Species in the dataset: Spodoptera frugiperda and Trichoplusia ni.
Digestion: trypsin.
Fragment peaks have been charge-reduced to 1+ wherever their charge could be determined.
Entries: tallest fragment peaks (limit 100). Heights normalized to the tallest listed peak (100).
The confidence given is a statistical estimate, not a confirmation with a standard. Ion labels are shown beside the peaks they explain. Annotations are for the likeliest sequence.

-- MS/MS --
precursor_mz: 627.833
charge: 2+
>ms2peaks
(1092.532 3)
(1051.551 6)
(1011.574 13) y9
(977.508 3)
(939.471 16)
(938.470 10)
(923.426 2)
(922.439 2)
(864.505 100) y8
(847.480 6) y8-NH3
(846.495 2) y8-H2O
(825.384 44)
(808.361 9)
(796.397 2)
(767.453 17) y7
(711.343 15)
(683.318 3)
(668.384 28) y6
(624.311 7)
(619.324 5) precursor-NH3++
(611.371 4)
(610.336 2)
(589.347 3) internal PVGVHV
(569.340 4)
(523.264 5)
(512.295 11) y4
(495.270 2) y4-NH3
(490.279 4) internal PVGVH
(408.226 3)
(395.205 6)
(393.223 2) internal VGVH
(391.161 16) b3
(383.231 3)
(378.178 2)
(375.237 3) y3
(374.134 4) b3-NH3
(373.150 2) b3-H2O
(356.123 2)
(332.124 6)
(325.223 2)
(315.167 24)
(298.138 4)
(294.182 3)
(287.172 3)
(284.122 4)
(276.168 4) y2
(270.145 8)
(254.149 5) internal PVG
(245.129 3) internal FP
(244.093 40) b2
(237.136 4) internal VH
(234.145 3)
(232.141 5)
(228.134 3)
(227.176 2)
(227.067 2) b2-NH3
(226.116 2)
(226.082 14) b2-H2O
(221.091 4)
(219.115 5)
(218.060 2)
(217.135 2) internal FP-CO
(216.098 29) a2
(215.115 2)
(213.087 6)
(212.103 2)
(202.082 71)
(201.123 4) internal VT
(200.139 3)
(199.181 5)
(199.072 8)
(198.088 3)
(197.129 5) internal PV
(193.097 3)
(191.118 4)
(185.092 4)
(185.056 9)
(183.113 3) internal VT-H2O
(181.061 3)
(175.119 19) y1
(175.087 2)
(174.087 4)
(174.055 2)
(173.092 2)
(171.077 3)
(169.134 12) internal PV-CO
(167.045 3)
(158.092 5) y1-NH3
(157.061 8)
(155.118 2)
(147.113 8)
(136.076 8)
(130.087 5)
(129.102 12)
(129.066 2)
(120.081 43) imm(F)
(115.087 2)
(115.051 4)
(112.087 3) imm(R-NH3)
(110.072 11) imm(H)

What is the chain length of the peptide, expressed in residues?
Residues: 11.

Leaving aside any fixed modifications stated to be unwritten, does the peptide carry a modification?
None to report.

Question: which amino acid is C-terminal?
The residue is arginine (R).

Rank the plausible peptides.
NEFPVGVHVTR, probability 99%

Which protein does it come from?
LOW QUALITY PROTEIN: transmembrane protein 131 (LOC118270994, A0A9R0ELB0, Spodoptera frugiperda), residues 466 to 476; number of other genes with the same peptide: 1.

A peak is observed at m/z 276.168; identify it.
The ion y2 accounts for m/z 276.168: the last 2 residues (TR), charge 1+.

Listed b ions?
b2 and b3.